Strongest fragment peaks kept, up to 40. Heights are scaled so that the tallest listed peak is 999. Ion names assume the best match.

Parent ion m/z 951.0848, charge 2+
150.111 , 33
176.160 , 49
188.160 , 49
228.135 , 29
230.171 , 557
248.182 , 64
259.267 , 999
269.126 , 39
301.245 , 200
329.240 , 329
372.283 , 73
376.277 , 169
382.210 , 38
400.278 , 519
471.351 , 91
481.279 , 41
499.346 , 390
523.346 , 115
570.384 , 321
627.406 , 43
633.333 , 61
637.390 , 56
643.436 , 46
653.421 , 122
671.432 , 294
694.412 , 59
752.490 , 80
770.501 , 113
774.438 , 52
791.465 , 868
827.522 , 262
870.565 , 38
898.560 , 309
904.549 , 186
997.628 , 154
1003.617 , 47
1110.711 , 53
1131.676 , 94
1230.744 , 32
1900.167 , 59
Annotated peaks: 376.277 (y_1 +K(+229.16)); 523.346 (y_2 +F); 637.390 (y_3 +N); 694.412 (y_4 +G); 791.465 (y_5 +P); 904.549 (y_6 +L); 1003.617 (y_7 +V); 1131.676 (y_9 +GA); 1230.744 (y_10 +V); 329.240 (b_1 +(+229.16)-V); 400.278 (b_2 +A); 499.346 (b_3 +V); 570.384 (b_4 +A); 671.432 (b_5 +T); 770.501 (b_6 +V); 827.522 (b_7 +G); 898.560 (b_8 +A); 997.628 (b_9 +V); 1110.711 (b_10 +L); 774.438 (y_5-NH3); 653.421 (b_5-H2O); 752.490 (b_6-H2O); 301.245 (a_1); 372.283 (a_2); 471.351 (a_3); 643.436 (a_5); 870.565 (a_8); 228.135 (internal VGA); 269.126 (internal PGN); 382.210 (internal LPGN); 230.171 (cleaved tag)
ID: (+229.16)-VAVATVGAVLPGNFK(+229.16) (99%)
Modifications: a TMT 6/10/11-plex tag on the N-terminus and a TMT 6/10/11-plex tag on K15; Share of listed intensity explained: 80%; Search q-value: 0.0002; Species: Bacillus subtilis; Observed mass: 1900.155 Da; Residues whose order the peaks leave open: none

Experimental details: Species: Bacillus subtilis PY79. Recorded for this sample: strain: PY79; material: mature spores; extract: high pH reversed-phase peptide fraction; fraction: 8. Proteolysis was carried out with trypsin. Instrument | Orbitrap Fusion.